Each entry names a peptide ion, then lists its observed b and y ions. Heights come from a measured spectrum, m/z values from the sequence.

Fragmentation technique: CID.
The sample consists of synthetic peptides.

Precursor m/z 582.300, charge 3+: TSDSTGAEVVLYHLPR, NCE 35
(189.087,4) [b2]
(304.114,3) [b3]
(391.146,2) [b4]
(492.194,2) [b5]
(498.803,2) [y8++]
(522.315,2) [y4]
(549.215,2) [b6]
(563.324,4) [y9++]
(598.843,3) [y10++]
(627.354,24) [y11++]
(677.878,15) [y12++]
(680.823,1) [b13++]
(685.378,2) [y5]
(721.394,28) [y13++]
(778.907,100) [y14++]
(822.423,11) [y15++]

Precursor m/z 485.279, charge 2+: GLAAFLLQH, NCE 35
(156.077,5) [y1]
(171.113,23) [b2]
(242.150,38) [b3]
(284.135,14) [y2]
(313.187,46) [b4]
(329.190,2) [y5++]
(364.708,1) [y6++]
(397.219,62) [y3]
(400.227,38) [y7++]
(456.769,2) [y8++]
(460.255,43) [b5]
(510.303,57) [y4]
(573.340,54) [b6]
(657.372,100) [y5]
(686.424,29) [b7]
(728.409,45) [y6]
(799.446,55) [y7]
(814.482,11) [b8]

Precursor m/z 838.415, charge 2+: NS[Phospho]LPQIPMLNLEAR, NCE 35
(375.199,1) [y3]
(395.133,2) [b3]
(488.283,2) [y4]
(602.326,5) [y5]
(620.244,2) [b5]
(641.353,37) [y11++]
(697.895,6) [y12++]
(715.410,4) [y6]
(733.328,12) [b6]
(781.394,2) [y13++]
(943.503,100) [y8]
(961.421,1) [b8]
(1056.587,8) [y9]
(1074.505,1) [b9]
(1184.646,2) [y10]
(1281.698,36) [y11]
(1501.712,1) [b13]